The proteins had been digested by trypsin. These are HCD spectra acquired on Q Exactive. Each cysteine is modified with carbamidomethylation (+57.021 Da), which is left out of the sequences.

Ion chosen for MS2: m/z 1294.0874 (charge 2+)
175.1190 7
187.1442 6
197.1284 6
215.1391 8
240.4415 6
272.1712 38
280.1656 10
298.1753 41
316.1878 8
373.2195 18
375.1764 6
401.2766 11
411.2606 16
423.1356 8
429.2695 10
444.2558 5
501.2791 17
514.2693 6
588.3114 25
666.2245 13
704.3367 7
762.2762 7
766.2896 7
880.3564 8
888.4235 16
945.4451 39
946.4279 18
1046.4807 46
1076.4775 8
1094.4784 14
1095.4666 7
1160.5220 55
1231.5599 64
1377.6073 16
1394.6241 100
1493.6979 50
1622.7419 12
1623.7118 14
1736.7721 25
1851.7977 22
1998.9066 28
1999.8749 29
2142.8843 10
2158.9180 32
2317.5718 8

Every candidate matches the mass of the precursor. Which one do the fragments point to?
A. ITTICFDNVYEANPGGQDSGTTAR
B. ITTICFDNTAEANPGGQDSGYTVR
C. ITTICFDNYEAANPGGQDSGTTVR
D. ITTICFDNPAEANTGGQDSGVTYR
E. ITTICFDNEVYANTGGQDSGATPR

Candidate E. The b and y ion matches total 12 for A, 9 for B, 9 for C, 9 for D and 23 for E.

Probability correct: 99%
Marked peaks: y1 = 175.12, a2 = 187.14, b2-H2O = 197.13, b2 = 215.14, y2 = 272.17, b3-H2O = 298.18, b3 = 316.19, y3 = 373.22, a4 = 401.28, b4-H2O = 411.26, internal CFD = 423.14, b4 = 429.27, y4 = 444.26, y5 = 501.28, y6 = 588.31, y9 = 888.42, y10 = 945.45, y11 = 1046.48, b9-H2O = 1076.48, b9 = 1094.48, y12 = 1160.52, y13 = 1231.56, y14-NH3 = 1377.61, y14 = 1394.62, y15 = 1493.70, y16 = 1622.74, y17 = 1736.77, y18 = 1851.80, y19 = 1998.91, b18 = 1999.87, y20 = 2158.92